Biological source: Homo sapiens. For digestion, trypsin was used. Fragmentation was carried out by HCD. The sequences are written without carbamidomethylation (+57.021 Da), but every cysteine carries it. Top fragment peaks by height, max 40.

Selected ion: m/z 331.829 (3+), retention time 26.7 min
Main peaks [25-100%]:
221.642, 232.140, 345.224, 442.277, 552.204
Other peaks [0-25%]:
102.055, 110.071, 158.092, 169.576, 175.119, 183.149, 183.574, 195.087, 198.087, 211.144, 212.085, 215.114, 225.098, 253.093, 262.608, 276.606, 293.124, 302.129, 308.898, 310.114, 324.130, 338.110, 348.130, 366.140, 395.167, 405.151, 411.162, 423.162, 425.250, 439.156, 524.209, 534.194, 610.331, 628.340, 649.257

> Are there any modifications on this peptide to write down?
Yes, the peptide has acetylation on the N-terminus.

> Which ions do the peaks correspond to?
y1 at 175.119; y2 at 232.140; y3 at 345.224; y4 at 442.277; y4++ at 221.642; y6 at 628.340; b3 at 366.140; b3++ at 183.574; b4 at 423.162; b4++ at 212.085; b5 at 552.204; b5++ at 276.606; b6 at 649.257; y1-NH3 at 158.092; y2-NH3 at 215.114; y4-NH3 at 425.250; y6-H2O at 610.331; b3-H2O at 348.130; b4-H2O at 405.151; b5-H2O at 534.194; a4 at 395.167; a5 at 524.209; internal-PI-CO at 183.149; internal-HG at 195.087; internal-PI at 211.144; internal-DH-CO at 225.098; internal-DH at 253.093; internal-DHG at 310.114; internal-HGE at 324.130; internal-DHGE at 439.156; immonium E at 102.055; immonium H at 110.071

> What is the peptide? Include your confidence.
#1 [Acetyl]-ADHGEPIGR | 0.99

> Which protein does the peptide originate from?
Heat shock protein HSP 90-beta (HSP90AB1, P08238), residues 169 to 177; the same sequence is also encoded elsewhere (other genes: 1).